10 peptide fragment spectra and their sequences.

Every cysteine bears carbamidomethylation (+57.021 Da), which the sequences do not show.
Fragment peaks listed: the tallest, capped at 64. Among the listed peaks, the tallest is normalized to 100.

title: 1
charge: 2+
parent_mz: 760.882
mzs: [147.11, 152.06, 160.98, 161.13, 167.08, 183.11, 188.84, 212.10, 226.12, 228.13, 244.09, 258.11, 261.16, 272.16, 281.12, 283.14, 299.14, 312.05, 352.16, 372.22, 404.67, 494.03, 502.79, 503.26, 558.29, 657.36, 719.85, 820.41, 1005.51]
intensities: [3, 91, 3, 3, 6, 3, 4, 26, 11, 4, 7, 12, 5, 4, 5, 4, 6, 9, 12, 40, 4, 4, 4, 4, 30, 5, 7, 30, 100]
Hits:
1. SALNESVYVGEPQK, probability 90%
Formula: C66H105N17O24
Fragment matches:
- y(1), 147.11
- y(3), 372.22
- y(5), 558.29
- y(6), 657.36
- y(7), 820.41
- b(3), 272.16

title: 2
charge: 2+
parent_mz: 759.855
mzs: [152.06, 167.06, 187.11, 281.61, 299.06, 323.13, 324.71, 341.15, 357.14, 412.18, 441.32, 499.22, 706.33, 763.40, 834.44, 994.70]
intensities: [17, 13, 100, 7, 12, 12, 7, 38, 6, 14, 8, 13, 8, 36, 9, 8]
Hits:
1. [Gln->pyro-Glu]-QQTASDAAPENIYK, probability 90%
Formula: C65H99N17O25
Fragment matches:
- y(6), 763.40
- y(7), 834.44
- b(3), 341.15
- b(4), 412.18
- b(5), 499.22
- b(3)-H2O, 323.13

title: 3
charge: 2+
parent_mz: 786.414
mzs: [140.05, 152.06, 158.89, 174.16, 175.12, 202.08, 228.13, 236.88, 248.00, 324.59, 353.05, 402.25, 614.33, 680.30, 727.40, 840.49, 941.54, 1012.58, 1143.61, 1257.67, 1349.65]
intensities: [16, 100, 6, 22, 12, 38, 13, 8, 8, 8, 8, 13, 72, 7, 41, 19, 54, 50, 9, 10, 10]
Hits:
1. SNLNMATIIPDNIR, probability 99%
Formula: C66H114N20O22S
Fragment matches:
- y(1), 175.12
- y(3), 402.25
- y(5), 614.33
- y(6), 727.40
- y(7), 840.49
- y(8), 941.54
- y(9), 1012.58
- y(10), 1143.61
- y(11), 1257.67
- b(2), 202.08
- NL internal, 228.13

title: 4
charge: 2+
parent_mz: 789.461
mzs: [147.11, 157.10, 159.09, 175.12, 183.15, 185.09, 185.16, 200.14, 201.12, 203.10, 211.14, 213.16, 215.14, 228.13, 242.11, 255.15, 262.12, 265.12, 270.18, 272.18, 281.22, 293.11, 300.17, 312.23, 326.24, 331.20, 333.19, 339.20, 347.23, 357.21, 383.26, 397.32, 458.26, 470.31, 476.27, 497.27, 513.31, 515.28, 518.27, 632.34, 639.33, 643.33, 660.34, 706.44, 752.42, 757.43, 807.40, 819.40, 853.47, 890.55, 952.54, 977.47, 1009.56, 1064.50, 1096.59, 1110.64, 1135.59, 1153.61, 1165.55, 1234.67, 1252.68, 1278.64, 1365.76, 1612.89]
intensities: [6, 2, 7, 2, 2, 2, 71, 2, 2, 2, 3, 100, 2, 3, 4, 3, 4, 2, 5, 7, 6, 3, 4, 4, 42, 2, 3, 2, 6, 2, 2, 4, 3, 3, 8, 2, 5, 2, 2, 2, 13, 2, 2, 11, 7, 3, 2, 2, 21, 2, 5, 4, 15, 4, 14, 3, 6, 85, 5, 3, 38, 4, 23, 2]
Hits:
1. IVLVGSGVTLYESLK, probability 99%
Formula: C73H124N16O22
Fragment matches:
- y(1), 147.11
- y(3), 347.23
- y(4), 476.27
- y(5), 639.33
- y(6), 752.42
- y(7), 853.47
- y(8), 952.54
- y(9), 1009.56
- y(10), 1096.59
- y(11), 1153.61
- y(12), 1252.68
- y(13), 1365.76
- b(2), 213.16
- b(3), 326.24
- y(4)-H2O, 458.26
- y(11)-H2O, 1135.59
- y(12)-H2O, 1234.67
- a(2), 185.16
- VG internal, 157.10
- VT internal, 201.12
- TL internal, 215.14
- YE-CO internal, 265.12
- LVG internal, 270.18
- YE internal, 293.11
- VLV internal, 312.23
- LVGS internal, 357.21

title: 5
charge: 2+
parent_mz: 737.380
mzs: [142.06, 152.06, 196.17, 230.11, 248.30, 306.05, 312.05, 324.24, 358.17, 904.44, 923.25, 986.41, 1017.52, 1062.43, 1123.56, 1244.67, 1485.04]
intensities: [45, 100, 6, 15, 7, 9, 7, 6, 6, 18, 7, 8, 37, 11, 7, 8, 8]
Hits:
1. TQQVLSEDGVLER, probability 90%
Formula: C61H104N18O24
Fragment matches:
- y(8), 904.44
- y(9), 1017.52
- b(2), 230.11
- b(3), 358.17

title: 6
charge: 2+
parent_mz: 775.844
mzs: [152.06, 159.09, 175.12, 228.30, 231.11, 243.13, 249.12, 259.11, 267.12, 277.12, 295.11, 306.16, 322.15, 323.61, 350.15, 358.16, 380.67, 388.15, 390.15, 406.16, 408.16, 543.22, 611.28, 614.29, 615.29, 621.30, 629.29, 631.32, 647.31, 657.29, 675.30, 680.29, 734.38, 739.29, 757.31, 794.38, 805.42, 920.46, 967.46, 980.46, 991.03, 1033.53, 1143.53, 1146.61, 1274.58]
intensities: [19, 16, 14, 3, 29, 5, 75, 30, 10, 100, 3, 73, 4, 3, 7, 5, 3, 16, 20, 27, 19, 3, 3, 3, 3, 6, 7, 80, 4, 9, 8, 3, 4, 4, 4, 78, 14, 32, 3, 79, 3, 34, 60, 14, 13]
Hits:
1. EFMYWYPIDMR, probability 99%
Formula: C74H99N15O18S2
Fragment matches:
- y(1), 175.12
- y(2), 306.16
- y(5), 631.32
- y(6), 794.38
- y(7), 980.46
- y(8), 1143.53
- y(9), 1274.58
- b(2), 277.12
- b(3), 408.16
- b(5), 757.31
- y(5)-NH3, 614.29
- b(2)-H2O, 259.11
- b(3)-H2O, 390.15
- b(5)-H2O, 739.29
- a(2), 249.12
- MY-CO internal, 267.12
- MY internal, 295.11
- YW-CO internal, 322.15
- YW internal, 350.15
- imm. W, 159.09

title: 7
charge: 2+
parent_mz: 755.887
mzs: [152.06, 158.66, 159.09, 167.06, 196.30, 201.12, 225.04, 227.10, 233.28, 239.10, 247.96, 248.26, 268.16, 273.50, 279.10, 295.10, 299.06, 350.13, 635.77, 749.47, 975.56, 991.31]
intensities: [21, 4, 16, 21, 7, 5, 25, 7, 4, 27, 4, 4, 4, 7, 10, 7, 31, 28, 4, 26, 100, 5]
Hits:
1. YDAWPEPLPPLGR, probability 90%
Formula: C72H103N17O19
Fragment matches:
- y(7), 749.47
- y(9), 975.56
- b(2), 279.10
- b(3), 350.13
- PE internal, 227.10
- imm. W, 159.09

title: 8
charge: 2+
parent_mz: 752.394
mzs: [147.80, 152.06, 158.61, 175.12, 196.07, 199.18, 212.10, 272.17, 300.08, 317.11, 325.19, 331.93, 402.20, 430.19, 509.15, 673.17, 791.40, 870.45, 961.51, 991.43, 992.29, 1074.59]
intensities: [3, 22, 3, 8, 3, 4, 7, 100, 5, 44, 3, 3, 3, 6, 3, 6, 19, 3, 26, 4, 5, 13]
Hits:
1. SNDILGIGFLSDPR, probability 90%
Formula: C66H106N18O22
Fragment matches:
- y(1), 175.12
- y(2), 272.17
- y(7), 791.40
- y(9), 961.51
- y(10), 1074.59
- b(3), 317.11
- b(4), 430.19
- b(3)-NH3, 300.08
- a(4), 402.20

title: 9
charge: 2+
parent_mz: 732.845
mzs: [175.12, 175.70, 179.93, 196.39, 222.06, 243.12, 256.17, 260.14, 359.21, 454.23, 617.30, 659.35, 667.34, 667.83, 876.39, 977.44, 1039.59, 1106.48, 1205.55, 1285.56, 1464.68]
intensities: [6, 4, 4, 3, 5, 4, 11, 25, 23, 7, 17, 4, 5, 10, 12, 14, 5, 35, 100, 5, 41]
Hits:
1. MKVETCVYSGYK, probability 99%
Formula: C64H101N15O20S2
Fragment matches:
- y(4), 454.23
- y(5), 617.30
- y(7), 876.39
- y(8), 977.44
- y(9), 1106.48
- y(10), 1205.55
- b(2), 260.14
- b(3), 359.21
- b(2)-NH3, 243.12
- p, 1464.68

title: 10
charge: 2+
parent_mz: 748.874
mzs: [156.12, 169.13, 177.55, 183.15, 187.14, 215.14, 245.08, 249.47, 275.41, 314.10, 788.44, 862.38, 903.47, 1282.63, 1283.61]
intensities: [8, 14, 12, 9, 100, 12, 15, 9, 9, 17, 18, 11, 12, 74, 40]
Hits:
1. TISYEDQVCILR, probability 90%
Formula: C64H105N17O22S
Fragment matches:
- y(6), 788.44
- y(7), 903.47
- y(10), 1282.63
- b(2), 215.14
- a(2), 187.14
- ED internal, 245.08

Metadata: The sample was obtained from Caenorhabditis elegans. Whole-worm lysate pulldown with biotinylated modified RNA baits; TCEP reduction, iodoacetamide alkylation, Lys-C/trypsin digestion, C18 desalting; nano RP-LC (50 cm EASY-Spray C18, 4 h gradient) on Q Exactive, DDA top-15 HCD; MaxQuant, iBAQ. Enzyme used for proteolysis: trypsin. Instrument | Q Exactive. Fragment m/z values are singly charged equivalents where a charge could be assigned, and as recorded otherwise.